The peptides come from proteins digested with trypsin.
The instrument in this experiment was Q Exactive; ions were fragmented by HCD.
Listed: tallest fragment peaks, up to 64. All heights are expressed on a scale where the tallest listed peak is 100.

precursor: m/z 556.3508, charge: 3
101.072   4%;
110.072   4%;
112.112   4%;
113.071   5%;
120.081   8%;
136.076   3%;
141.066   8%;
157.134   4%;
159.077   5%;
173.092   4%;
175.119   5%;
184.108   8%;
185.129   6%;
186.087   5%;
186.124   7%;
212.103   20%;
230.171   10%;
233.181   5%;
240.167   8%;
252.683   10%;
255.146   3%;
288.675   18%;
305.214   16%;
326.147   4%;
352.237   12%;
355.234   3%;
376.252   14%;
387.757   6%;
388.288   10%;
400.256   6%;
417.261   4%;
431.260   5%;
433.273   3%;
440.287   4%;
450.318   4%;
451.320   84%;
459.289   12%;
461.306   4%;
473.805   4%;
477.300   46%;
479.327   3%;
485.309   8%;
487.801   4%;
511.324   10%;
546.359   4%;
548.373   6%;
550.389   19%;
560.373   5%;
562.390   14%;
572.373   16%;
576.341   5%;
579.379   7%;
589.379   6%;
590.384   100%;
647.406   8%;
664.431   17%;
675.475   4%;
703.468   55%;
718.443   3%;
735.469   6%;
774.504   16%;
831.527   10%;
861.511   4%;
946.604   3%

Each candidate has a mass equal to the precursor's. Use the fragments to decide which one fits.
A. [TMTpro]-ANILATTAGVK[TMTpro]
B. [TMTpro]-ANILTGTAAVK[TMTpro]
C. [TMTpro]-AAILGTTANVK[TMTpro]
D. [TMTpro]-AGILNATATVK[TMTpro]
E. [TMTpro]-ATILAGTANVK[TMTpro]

E, namely [TMTpro]-ATILAGTANVK[TMTpro].

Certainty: secure
Fragment matches: 451.320: y1 +K[TMTpro], 550.389: y2 +V, 664.431: y3 +N, 735.469: y4 +A, 376.252: b1 +[TMTpro]-A, 477.300: b2 +T, 590.384: b3 +I, 703.468: b4 +L, 774.504: b5 +A, 831.527: b6 +G, 647.406: y3-NH3, 718.443: y4-NH3, 459.289: b2-H2O, 572.373: b3-H2O, 562.390: a3, 675.475: a4, 141.066: internal GT-H2O, 157.134: internal LA-CO, 159.077: internal GT, 173.092: internal TA, 185.129: internal LA, 186.087: internal AN, 355.234: internal ILAG, 305.214: whole tag